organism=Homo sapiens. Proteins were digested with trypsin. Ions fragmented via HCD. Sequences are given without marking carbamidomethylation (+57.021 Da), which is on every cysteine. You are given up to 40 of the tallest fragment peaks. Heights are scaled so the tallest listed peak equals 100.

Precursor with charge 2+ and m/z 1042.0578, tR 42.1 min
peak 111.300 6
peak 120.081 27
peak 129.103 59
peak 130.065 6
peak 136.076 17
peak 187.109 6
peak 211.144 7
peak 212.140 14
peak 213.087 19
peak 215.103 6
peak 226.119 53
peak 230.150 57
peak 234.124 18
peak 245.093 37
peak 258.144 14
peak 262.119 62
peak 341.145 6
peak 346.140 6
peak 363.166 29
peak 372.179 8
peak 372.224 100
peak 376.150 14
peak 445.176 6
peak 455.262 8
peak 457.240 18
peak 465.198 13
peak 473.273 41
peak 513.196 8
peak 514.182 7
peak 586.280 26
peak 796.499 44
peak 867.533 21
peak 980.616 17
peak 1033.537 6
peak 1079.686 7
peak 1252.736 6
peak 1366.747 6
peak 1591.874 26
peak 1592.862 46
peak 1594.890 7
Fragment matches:
y3: 372.224
y4: 473.273
y7: 796.499
y8: 867.533
y9: 980.616
y10: 1079.686
y13: 1366.747
y15: 1592.862
b2: 262.119
b3: 363.166
y1-H2O: 129.103
y2-NH3: 258.144
y4-H2O: 455.262
b2-NH3: 245.093
b3-NH3: 346.140
a2: 234.124
precursor-NH3²⁺: 1033.537
int(DV-CO): 187.109
int(PL): 211.144
int(TK-H2O): 212.140
int(DV): 215.103
int(PQ): 226.119
int(TK): 230.150
int(PQ[Deamidated]DGD): 514.182
immonium F: 120.081
Assignment: NFTKPQ[Deamidated]DGDVIAPLITPQK (99%)
Error: +0.6 ppm; Share of listed intensity explained: 79%; Bond coverage: 10 of 18; Protein match: Deoxynucleoside triphosphate triphosphohydrolase SAMHD1 (SAMHD1, Q9Y3Z3); Location: 577-595; Order taken from the database: N1-F2, P5-Q6, D7-D9, P13-I15, P17-K19